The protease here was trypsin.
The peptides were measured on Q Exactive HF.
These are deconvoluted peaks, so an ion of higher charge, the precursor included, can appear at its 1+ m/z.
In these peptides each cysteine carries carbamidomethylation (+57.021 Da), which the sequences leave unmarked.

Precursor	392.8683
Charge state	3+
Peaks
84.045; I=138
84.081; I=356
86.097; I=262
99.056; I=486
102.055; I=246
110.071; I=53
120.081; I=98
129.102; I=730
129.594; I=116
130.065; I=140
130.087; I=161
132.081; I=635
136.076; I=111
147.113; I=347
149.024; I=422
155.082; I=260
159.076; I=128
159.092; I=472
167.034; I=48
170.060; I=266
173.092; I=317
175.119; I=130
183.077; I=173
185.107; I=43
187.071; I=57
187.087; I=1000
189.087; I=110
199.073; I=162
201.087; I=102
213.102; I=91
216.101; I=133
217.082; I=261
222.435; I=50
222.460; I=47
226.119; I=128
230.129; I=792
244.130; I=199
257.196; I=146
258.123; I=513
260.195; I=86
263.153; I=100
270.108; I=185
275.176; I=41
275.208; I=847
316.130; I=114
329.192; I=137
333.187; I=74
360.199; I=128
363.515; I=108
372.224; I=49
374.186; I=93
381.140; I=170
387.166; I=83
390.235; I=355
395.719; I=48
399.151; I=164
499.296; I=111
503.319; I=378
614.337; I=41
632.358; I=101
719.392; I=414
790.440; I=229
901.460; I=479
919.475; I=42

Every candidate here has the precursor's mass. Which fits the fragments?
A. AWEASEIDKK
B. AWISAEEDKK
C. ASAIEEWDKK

The answer is A. b and y ion matches: 11 for A, 5 for B and 4 for C.

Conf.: 0.99
Fragment annotation:
imm E-H2O	84.045
imm K-NH3	84.081
imm L/I	86.097
imm E	102.055
y1-H2O	129.102
y2-NH3++	129.594
y1-NH3	130.087
y1	147.113
AS internal	159.076
imm W	159.092
EA-CO internal	173.092
EA-H2O internal	183.077
SE-CO internal	189.087
SE-H2O internal	199.073
EA internal	201.087
SE internal	217.082
a2	230.129
DK internal	244.130
y2-H2O	257.196
b2	258.123
y2	275.208
WE internal	316.130
y6++	360.199
y3-H2O	372.224
b3	387.166
y3	390.235
y7++	395.719
y4	503.319
y5	632.358
y6	719.392
y8-H2O	901.460
y8	919.475